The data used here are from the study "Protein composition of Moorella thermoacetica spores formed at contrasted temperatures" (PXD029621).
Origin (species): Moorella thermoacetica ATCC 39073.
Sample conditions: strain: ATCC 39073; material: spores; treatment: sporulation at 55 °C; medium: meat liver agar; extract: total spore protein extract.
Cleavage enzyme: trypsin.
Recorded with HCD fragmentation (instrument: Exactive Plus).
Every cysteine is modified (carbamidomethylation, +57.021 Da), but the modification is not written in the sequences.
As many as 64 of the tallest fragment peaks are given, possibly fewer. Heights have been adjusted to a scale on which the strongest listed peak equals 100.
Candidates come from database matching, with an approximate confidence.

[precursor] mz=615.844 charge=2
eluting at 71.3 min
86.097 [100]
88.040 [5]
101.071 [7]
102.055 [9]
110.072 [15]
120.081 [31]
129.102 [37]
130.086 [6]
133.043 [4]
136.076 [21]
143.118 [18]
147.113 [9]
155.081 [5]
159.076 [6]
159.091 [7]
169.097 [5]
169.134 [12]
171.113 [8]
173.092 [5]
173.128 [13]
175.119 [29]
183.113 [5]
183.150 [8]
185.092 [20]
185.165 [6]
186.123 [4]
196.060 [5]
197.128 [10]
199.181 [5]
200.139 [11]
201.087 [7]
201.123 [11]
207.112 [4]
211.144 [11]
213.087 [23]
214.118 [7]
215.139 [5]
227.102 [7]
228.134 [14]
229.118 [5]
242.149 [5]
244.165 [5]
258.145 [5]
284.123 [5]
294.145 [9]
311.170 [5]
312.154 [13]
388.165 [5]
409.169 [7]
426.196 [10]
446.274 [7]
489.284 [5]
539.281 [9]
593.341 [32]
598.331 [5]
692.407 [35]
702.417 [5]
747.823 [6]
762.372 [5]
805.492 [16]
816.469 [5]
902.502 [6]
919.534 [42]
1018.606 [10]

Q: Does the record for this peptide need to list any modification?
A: Negative.

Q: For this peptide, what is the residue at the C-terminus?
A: Arginine [R].

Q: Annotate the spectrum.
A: 175.12 y_1, 446.27 y_4, 593.34 y_5, 692.41 y_6, 805.49 y_7, 919.53 y_8, 1018.61 y_9, 213.09 b_2, 312.15 b_3, 426.20 b_4, 539.28 b_5, 902.50 y_8-NH3, 294.15 b_3-H2O, 409.17 b_4-NH3, 88.04 a_1, 185.09 a_2, 159.08 internal-SA, 169.13 internal-PV-CO, 186.12 internal-VN-CO, 197.13 internal-PV, 200.14 internal-NL-CO, 214.12 internal-VN, 228.13 internal-NL, 311.17 internal-PVN, 86.10 imm L/I, 120.08 imm F

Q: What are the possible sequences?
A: DPVNLVFSAIR
Confidence: 0.99

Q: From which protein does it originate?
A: Carbon monoxide dehydrogenase/acetyl-CoA synthase subunit beta (P27989), residues 226 to 236; the same sequence is also encoded elsewhere (other genes: 1).